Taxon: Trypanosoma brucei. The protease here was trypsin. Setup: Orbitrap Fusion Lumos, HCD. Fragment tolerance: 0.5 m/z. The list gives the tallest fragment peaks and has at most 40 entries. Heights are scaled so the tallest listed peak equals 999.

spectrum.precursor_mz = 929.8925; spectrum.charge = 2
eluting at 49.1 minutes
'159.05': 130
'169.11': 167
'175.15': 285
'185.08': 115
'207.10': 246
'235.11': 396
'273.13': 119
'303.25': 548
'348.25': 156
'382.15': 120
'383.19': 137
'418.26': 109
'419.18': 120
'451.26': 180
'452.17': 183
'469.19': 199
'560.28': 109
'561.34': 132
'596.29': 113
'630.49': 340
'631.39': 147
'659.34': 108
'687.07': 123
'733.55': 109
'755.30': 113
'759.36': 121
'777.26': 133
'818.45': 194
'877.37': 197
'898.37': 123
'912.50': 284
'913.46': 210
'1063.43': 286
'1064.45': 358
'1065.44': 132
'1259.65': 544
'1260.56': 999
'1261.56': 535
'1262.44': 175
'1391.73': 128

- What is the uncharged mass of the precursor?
  Evaluating 2 × (m/z − 1.00728) gives 1857.770 Da.

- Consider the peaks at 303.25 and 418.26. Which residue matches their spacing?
  With a residue mass of 115.03, aspartate (D) matches the gap of 115.01.

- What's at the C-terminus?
  That is arginine (R).

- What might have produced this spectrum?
  AYFSMPVGEC[Carbamidomethyl]SPDDQR
Match probability: 99%

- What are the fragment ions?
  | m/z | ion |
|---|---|
| 303.25 | y2 |
| 1259.65 | y11 |
| 235.11 | b2 |
| 630.49 | y11 2+ or y5 |
| 1063.43 | y9 |
| 175.15 | y1 |
| 207.10 | a2 |
| 469.19 | b4 |
| 877.37 | y7 |
| 452.17 | b4-NH3 |
| 451.26 | b4-H2O |
| 382.15 | b3 |
| 418.26 | y3 |

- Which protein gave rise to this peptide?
  Uncharacterized protein (Tb08.5H5.720, Q57UI2), residues 1382 to 1397.